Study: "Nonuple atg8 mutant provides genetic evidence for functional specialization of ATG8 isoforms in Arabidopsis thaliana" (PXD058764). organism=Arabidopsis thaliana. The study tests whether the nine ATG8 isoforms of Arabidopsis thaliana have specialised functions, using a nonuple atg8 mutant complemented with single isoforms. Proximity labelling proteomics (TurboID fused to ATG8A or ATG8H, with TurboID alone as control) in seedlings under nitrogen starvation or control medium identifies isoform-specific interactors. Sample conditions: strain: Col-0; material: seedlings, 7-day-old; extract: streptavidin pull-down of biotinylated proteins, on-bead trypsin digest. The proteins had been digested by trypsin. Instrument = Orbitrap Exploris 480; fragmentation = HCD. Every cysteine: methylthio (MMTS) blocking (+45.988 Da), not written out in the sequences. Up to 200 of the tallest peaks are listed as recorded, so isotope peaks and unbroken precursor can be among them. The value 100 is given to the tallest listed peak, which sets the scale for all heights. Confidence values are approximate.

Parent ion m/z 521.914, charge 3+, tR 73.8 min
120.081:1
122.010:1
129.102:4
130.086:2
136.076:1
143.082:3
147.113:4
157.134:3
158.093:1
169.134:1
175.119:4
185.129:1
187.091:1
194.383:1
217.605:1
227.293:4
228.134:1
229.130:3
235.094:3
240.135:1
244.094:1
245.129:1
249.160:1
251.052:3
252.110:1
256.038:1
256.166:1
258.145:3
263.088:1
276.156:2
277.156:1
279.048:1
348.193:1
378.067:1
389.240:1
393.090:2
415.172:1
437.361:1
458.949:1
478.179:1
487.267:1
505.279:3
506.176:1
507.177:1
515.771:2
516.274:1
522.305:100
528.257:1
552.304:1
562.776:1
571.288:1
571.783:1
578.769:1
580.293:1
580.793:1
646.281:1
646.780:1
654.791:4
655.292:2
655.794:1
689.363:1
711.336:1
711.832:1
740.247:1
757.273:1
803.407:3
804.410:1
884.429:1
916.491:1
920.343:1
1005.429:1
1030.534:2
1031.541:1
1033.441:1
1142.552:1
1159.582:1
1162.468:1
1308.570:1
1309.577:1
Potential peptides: {"AAICENINHYIEK": "almost certain"}
Molecular formula: C67H106N18O21S2 | Calculated monoisotopic mass: 1562.7221 Da | Share of listed intensity explained: 35% | Backbone bonds with an ion: 11 of 12
Interpreted peaks: 147.113 is y1, 276.156 is y2, 389.240 is y3, 552.304 is y4, 689.363 is y5, 803.407 is y6, 916.491 is y7, 1030.534 is y8, 515.771 is y8++, 1159.582 is y9, 580.293 is y9++, 1308.570 is y10, 654.791 is y10++, 711.336 is y11++, 143.082 is b2, 256.166 is b3, 129.102 is y1-H2O, 130.086 is y1-NH3, 258.145 is y2-H2O, 1142.552 is y9-NH3, 571.288 is y9-H2O++, 571.783 is y9-NH3++, 646.281 is y10-NH3++, 157.134 is AI-CO internal, 185.129 is AI internal, 228.134 is NI internal, 235.094 is IC-CO internal, 244.094 is EN internal, 249.160 is YI-CO internal, 251.052 is CE-CO internal, 252.110 is NH internal, 263.088 is IC internal, 277.156 is YI internal, 279.048 is CE internal, 393.090 is CEN internal, 415.172 is NHY internal, 506.176 is ICEN internal, 528.257 is INHY internal, 136.076 is imm Y, 507.177 is ICEN internal isotope, 516.274 is y8++ isotope, 580.793 is y9++ isotope, 646.780 is y10-NH3++ isotope, 655.292 is y10++ isotope, 655.794 is y10++ 2nd isotope, 711.832 is y11++ isotope, 804.410 is y6 isotope, 1031.541 is y8 isotope, 1309.577 is y10 isotope